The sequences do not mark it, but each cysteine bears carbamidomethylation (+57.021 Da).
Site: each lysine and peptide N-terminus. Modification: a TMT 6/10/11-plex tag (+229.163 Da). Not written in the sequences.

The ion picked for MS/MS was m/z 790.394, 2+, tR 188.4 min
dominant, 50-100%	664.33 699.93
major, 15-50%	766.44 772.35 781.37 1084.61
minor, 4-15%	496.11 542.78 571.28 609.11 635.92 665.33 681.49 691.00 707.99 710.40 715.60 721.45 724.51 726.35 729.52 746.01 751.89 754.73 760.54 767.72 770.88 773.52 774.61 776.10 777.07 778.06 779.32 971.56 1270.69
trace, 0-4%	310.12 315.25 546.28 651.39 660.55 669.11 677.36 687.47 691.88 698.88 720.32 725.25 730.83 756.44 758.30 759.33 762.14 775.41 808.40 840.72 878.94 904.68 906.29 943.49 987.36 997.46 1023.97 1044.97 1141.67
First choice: YTNLSYIGEGAY
Conf.: high
Other candidates: none close
Modifications: only the fixed ones; Theoretical neutral mass: 1578.7769 Da; Bonds covered: 6 of 11; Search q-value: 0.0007; From protein: Mitogen-activated protein kinase 1 (Mapk1, P63086); Protein positions: 23-34; Protein's organism: Rattus norvegicus; Measured neutral mass: 1578.773 Da; Cleavage: one end was not made by the enzyme; Order not shown by the fragments: Y1-L4, G10-Y12
Identified fragments: 310.12 [y3] | 496.11 [y5] | 721.45 [b4] | 772.35 [y7] | 773.52 [y7+i] | 781.37 [p-H2O²⁺] | 808.40 [b5] | 943.49 [a6] | 971.56 [b6] | 1084.61 [b7] | 1141.67 [b8] | 1270.69 [b9]

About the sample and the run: The sample is from Rattus norvegicus. Conditions of this sample: strain: Han Wistar (RjHan:WI); time: 12 weeks on diet; diet: CDAA and CSAA animals mixed in one TMT plex. Proteins were subjected to digestion with trypsin. How were the spectra acquired? On Orbitrap Fusion Lumos, using CID. The fragment scans are low resolution (about ±0.5 m/z).